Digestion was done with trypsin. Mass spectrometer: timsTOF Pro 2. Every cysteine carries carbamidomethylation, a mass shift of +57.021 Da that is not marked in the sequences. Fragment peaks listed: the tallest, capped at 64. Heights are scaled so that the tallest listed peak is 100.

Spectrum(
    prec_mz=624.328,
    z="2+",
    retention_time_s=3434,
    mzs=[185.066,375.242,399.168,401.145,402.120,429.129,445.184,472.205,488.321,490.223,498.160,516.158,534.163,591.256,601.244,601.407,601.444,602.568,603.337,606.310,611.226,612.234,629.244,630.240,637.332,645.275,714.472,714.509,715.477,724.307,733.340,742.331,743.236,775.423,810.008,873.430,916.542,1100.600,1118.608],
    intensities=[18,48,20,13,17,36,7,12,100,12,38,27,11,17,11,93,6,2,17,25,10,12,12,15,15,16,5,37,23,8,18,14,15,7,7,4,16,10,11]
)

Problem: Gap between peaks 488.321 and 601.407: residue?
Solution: A gap of 113.086 fits leucine or isoleucine (L/I), residue mass 113.084.

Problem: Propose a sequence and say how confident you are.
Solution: ESDDSLLLSLR (near certain)

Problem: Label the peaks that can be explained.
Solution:
375.242	y3
429.129	b4-18
488.321	y4
516.158	b5-18
534.163	b5
601.407	y5
629.244	b6-18
742.331	b7-18
873.430	b8
916.542	y8
1100.600	y10-18
1118.608	y10